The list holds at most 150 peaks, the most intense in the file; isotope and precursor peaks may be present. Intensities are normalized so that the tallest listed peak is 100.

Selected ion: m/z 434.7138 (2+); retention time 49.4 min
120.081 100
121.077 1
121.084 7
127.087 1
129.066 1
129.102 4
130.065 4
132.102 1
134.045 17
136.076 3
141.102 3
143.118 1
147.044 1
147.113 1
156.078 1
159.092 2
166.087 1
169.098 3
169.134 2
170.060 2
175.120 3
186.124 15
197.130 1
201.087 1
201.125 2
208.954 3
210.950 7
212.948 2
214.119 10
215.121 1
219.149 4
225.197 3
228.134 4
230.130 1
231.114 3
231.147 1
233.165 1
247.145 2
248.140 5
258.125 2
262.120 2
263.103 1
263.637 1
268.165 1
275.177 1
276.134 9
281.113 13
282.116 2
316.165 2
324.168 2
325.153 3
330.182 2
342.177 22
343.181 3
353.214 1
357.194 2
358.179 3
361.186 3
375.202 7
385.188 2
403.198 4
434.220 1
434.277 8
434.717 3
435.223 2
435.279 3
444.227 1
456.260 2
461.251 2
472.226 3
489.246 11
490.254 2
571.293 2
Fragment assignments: {"134.045": "y1", "281.113": "y2", "214.119": "b2", "342.177": "b3", "489.246": "b4", "263.103": "y2-18", "324.168": "b3-18", "325.153": "b3-17", "571.293": "b5-17", "186.124": "a2", "461.251": "a4", "434.717": "precursor^2", "219.149": "FV-28 internal", "228.134": "VQ internal", "247.145": "FV internal", "248.140": "QF-28 internal", "276.134": "QF internal", "375.202": "VQF internal", "120.081": "imm F", "121.084": "imm F+i", "215.121": "b2+i", "282.116": "y2+i", "343.181": "b3+i", "435.223": "precursor^2+i", "490.254": "b4+i"}
Shortlist:
1. NVQFVFD [90%]
Chemical formula: C41H57N9O12
Monoisotopic mass: 867.4127 Da
Error: +0.4 ppm
Matched intensity: 70%
Backbone bonds with an ion: 5 of 6
Observed mass: 867.413 Da
Stretches of unproven order: N1-V2

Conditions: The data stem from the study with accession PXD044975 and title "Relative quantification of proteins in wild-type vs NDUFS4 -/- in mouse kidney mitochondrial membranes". This one is from Mus musculus. Recorded for this sample: material: kidney mitochondrial membranes; genotype: Ndufs4 knockout (-/-); health: Leigh syndrome model; time: age 4-5 weeks. The sample was digested using trypsin. MS2 spectra: HCD, acquired on Q Exactive HF.